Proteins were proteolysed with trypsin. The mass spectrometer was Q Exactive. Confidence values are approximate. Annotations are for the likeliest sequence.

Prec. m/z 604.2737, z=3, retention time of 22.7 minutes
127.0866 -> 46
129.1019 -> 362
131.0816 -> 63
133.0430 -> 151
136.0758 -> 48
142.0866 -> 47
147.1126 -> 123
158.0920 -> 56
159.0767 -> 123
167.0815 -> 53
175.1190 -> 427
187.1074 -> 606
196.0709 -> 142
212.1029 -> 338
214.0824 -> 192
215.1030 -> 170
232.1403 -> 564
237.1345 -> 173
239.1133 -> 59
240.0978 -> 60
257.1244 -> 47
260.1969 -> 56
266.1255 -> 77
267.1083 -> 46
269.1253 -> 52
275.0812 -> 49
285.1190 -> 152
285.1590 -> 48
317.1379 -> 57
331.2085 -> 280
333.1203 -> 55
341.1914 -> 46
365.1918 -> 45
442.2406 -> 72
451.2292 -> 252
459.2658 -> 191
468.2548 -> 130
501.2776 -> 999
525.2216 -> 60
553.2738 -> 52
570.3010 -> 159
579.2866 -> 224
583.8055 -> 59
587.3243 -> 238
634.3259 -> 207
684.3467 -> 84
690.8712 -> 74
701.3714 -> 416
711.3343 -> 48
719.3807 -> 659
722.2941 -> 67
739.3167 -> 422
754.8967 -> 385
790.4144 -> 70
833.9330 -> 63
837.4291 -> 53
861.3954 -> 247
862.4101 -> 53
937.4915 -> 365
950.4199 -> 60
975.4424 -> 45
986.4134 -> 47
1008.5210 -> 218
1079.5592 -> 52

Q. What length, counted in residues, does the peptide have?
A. The peptide is 15 residues long.

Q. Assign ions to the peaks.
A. 133.04 -> C(cam) immonium; 158.09 -> y1-NH3; 175.12 -> y1; 187.11 -> a2; 212.10 -> int. PN; 215.10 -> b2; 232.14 -> y2; 237.13 -> int. VH; 257.12 -> int. QQ; 266.13 -> int. HQ; 275.08 -> int. NC(cam); 331.21 -> y3; 365.19 -> int. VHQ; 442.24 -> y4-NH3; 451.23 -> b4; 459.27 -> y4; 525.22 -> int. VHQC(cam); 570.30 -> y5-NH3; 579.29 -> b5; 587.32 -> y5; 684.35 -> y6-NH3; 701.37 -> y6; 722.29 -> b6-NH3; 739.32 -> b6; 861.40 -> y7; 950.42 -> b8; 975.44 -> y8

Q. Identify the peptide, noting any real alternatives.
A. DVVHQC(cam)PNC(cam)NQQVGR (high)

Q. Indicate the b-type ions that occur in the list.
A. b2, b4, b5, b6 and b8.